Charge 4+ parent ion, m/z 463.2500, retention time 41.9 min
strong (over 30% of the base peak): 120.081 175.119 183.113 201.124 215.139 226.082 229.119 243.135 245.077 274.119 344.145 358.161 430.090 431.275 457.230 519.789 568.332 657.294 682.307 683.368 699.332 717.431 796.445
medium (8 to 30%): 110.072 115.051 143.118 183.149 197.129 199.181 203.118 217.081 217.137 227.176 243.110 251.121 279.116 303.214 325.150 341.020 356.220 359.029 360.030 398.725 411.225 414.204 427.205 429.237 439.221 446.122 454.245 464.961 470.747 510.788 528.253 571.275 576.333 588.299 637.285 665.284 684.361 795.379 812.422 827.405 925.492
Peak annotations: 175.119 y1 +R; 303.214 y2 +K; 431.275 y3 +Q; 568.332 y4 +H; 796.445 y6 +LD; 398.725 y6(2+); 519.789 y8(2+) +LE; 576.333 y9(2+) +L; 229.119 b2 +ID; 358.161 b3 +Q[Deamidated]; 457.230 b4 +V; 571.275 b5 +N; 699.332 b6 +Q; 812.422 b7 +L; 925.492 b8 +L; 454.245 y7-H2O(2+); 510.788 y8-H2O(2+); 439.221 b4-H2O; 682.307 b6-NH3; 201.124 a2; 429.237 a4; 199.181 internal LL-CO; 215.139 internal LE-CO; 217.081 internal DQ[Deamidated]-CO; 227.176 internal LL; 243.110 internal NQ; 243.135 internal LE; 245.077 internal DQ[Deamidated]; 344.145 internal DQ[Deamidated]V; 356.220 internal LLE; 110.072 Imm-H
Suggested sequence: IDQ[Deamidated]VNQLLELDHQKR (probable) / IDQVN[Deamidated]QLLELDHQKR (outside chance)
Localization is not certain.
Elemental formula: C79H132N24O27; Precursor error: +0.8 ppm; Protein: COP9 signalosome complex subunit 2 (COPS2, P61201); Protein positions: 402-416; Organism: Homo sapiens; Neutral mass: 1848.971 Da; Residues whose order the peaks leave open: I1-D2, L10-D11

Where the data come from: The origin of the sample is Homo sapiens. The digest was prepared with trypsin. Which fragmentation method? HCD.